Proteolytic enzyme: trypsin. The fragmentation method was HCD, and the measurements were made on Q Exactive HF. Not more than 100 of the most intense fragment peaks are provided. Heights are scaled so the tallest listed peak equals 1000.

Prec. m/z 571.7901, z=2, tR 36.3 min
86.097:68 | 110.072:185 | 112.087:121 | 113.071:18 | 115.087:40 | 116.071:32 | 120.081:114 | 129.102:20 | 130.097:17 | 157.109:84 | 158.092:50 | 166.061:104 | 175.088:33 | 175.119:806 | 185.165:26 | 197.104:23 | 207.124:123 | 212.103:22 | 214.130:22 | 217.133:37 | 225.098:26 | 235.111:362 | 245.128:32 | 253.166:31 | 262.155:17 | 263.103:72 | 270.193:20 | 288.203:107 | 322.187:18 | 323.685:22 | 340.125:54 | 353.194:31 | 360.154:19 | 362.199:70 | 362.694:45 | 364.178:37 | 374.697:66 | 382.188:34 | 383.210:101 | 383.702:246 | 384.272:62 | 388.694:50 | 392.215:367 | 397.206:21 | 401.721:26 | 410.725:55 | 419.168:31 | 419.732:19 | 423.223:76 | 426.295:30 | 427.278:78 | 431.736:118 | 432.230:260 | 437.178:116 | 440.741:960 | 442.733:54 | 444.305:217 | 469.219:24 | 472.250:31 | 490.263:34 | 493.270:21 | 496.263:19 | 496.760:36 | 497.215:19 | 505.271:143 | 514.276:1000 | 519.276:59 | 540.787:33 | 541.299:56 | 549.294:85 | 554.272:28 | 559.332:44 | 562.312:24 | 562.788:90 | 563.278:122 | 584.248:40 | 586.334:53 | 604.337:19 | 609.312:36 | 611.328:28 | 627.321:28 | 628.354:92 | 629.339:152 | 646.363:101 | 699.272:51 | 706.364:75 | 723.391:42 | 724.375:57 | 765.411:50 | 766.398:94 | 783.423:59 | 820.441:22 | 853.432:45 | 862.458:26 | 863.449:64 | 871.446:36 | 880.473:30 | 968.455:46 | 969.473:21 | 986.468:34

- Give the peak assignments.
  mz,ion
175.119,y(1)
444.305,y(3)
559.332,y(4)
646.363,y(5)
323.685,y(5)(2+)
783.423,y(6)
392.215,y(6)(2+)
880.473,y(7)
440.741,y(7)(2+)
514.276,y(8)(2+)
263.103,b(2)
360.154,b(3)
497.215,b(4)
584.248,b(5)
699.272,b(6)
968.455,b(8)
157.109,y(1)-18
158.092,y(1)-17
426.295,y(3)-18
427.278,y(3)-17
628.354,y(5)-18
629.339,y(5)-17
765.411,y(6)-18
766.398,y(6)-17
383.210,y(6)-18(2+)
383.702,y(6)-17(2+)
862.458,y(7)-18
863.449,y(7)-17
431.736,y(7)-18(2+)
432.230,y(7)-17(2+)
505.271,y(8)-18(2+)
235.111,a(2)
469.219,a(4)
562.788,parent-18(2+)
563.278,parent-17(2+)
197.104,internal HS-28
217.133,internal FP-28
225.098,internal HS
245.128,internal FP
270.193,internal LR
340.125,internal HSD
382.188,internal FPH
437.178,internal PHSD
472.250,internal SDLR
706.364,internal PHSDLR
86.097,imm L/I
110.072,imm H
112.087,imm R-17
120.081,imm F

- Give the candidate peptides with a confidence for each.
  DFPHSDLRR
Confidence: 0.98
Other candidates: nothing close

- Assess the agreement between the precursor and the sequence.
  The calculated m/z is 571.7887, so the error is +2.4 ppm.

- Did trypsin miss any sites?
  1 left uncut: after R8.

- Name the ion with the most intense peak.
  Assignment for m/z 514.276: y(8)(2+), i.e. the last 8 residues (FPHSDLRR), charge 2+.

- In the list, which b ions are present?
  b2, b3, b4, b5, b6 and b8.